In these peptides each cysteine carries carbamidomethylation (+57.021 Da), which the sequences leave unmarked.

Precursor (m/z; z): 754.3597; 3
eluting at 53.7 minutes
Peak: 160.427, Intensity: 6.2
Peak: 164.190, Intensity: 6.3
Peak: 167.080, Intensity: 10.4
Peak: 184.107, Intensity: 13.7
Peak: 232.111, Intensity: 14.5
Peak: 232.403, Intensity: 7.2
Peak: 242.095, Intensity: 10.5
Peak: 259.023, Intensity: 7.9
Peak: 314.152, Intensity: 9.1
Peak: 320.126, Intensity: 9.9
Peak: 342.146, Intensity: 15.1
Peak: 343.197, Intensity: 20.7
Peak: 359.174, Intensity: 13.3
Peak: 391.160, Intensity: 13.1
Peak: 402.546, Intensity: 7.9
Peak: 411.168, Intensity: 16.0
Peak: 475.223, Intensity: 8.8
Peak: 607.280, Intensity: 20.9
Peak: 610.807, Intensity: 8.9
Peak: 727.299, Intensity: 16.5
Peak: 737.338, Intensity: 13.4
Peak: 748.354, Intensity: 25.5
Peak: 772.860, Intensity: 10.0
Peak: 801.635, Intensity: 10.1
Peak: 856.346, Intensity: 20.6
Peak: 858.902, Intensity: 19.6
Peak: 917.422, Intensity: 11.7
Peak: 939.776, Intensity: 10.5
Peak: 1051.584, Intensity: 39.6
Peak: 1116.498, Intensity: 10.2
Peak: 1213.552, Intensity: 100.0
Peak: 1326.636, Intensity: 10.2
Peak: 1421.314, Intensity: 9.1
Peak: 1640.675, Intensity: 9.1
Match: QMVSVATAM[+15.9949]IPFLEHDDANR (high, 99%)
Modified residues: oxidation on M9 | Chemical formula: C96H153N27O32S2 | Theoretical neutral mass: 2260.0616 Da | Mass error: -1.9 ppm | Intensity explained: 68% | Cleavages seen: 10 of 19 | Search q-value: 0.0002 | Source protein: DNA-directed RNA polymerase subunit beta (rpoB, P60281) | Taxon: Mycolicibacterium smegmatis | Observed mass: 2260.057 Da
Peak labels:
| m/z | ion |
|---|---|
| 1213.552 | y10 |
| 748.354 | parent-H2O³⁺ |
| 607.280 | y10²⁺ |
| 343.197 | internal VATA |
| 856.346 | y7 |
| 858.902 | y15²⁺ |
| 727.299 | y6 |
| 342.146 | b3-NH3 |
| 232.111 | a2 |
| 737.338 | y12²⁺ |
| 359.174 | b3 |
| 391.160 | internal ATAM[+15.9949] |
| 917.422 | b9-H2O |
| 242.095 | b2-H2O |
| 1116.498 | y9 |
| 1326.636 | y11 |
| 772.860 | y13²⁺ |
| 320.126 | internal TAM[+15.9949] |
| 475.223 | y4 |

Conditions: The sample was taken from Mycolicibacterium smegmatis. Conditions of this sample: material: cells; genotype: CarD-FLAG; treatment: anhydrotetracycline induction; dose: 1 ng/mL anhydrotetracycline; time: stationary phase (24 h); medium: Middlebrook 7H9 with 0.2% glycerol and 0.05% Tween 80; extract: anti-FLAG immunoprecipitation eluate. Cleavage enzyme: trypsin. The measurements used Orbitrap Fusion Lumos as the mass spectrometer and HCD for fragmentation.